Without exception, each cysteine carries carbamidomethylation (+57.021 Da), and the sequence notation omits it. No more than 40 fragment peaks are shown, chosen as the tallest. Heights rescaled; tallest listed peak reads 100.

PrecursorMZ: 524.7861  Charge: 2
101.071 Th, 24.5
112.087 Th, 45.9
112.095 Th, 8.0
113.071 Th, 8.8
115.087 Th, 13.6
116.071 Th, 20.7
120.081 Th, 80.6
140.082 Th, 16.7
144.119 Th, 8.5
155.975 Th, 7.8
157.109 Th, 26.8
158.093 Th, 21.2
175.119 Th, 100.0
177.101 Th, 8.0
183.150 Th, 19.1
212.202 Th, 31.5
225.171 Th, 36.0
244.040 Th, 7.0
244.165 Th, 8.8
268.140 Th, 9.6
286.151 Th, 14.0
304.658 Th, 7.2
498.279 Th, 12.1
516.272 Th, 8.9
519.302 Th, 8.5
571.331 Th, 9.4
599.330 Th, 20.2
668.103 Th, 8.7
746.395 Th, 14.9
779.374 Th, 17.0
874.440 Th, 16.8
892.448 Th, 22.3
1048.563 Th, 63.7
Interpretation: RINNTFQR 99%
Modifications: none
Calculated monoisotopic mass: 1047.5574 Da
Explained intensity: 69%
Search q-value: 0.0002
Source protein: Isocitrate lyase (iclB, Q0K9J7)
Residues: 120-127
Organism: Cupriavidus necator
Observed mass: 1047.558 Da
Residues whose order the peaks leave open: none
Peak annotations: y1 at 175.119 | y6 at 779.374 | y7 at 892.448 | b4 at 498.279 | b5 at 599.330 | b6 at 746.395 | b7 at 874.440 | y1-H2O at 157.109 | y1-NH3 at 158.093 | y2-NH3 at 286.151 | a5 at 571.331 | parent-NH3++ at 516.272 | parent at 1048.563 | immonium Q at 101.071 | immonium R-NH3 at 112.087 | immonium F at 120.081

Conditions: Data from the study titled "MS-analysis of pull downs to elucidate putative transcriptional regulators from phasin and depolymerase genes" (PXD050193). The sample analysed here came from Cupriavidus necator H16. Sample conditions: strain: Re2058/pCB113 (derived from H16); material: promoter pull-down eluate from crude protein extract; medium: mineral salts medium with canola oil and urea; treatment: promoter DNA pull-down. Digestion: trypsin. Data acquired on Q Exactive HF. The software merged each recognised isotope cluster into one peak at charge 1.